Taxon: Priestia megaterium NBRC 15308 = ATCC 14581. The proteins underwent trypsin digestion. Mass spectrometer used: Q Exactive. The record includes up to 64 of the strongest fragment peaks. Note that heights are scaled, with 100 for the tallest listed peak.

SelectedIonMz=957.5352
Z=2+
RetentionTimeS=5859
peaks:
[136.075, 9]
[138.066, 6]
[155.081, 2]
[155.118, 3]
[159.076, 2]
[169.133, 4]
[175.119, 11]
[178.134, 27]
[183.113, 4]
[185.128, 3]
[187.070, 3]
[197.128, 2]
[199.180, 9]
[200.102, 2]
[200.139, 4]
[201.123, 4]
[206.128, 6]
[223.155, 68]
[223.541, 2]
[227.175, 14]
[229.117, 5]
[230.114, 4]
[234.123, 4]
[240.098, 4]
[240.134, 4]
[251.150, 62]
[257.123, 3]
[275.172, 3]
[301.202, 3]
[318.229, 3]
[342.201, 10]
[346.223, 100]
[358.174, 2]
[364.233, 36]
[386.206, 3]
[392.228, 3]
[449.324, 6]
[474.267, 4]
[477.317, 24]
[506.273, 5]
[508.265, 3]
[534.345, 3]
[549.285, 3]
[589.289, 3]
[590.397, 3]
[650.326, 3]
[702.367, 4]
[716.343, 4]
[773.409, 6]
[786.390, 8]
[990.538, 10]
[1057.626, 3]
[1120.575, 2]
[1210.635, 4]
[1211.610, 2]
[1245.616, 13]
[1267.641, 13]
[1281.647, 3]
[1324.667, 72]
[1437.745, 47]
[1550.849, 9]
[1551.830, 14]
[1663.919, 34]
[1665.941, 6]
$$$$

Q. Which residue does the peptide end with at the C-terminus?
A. R, arginine.

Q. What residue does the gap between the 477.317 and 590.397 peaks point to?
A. That is a gap of 113.080, so it matches leucine or isoleucine (L/I) (residue mass 113.084).

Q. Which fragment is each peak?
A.
136.075 → imm. Y
175.119 → y1
199.180 → internal IL-28
223.155 → a2
227.175 → internal IL
251.150 → b2
346.223 → b3-18
364.233 → b3
449.324 → a4
477.317 → b4
549.285 → y5
590.397 → b5
650.326 → y6
990.538 → y10
1210.635 → y12
1267.641 → y13
1324.667 → y14
1437.745 → y15
1550.849 → y16
1663.919 → y17

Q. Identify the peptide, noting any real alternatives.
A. HILILGGGYGGLLTAMTAR
Assignment confidence: secure
Alternative assignments: none in contention

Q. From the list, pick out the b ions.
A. b2, b3, b4 and b5.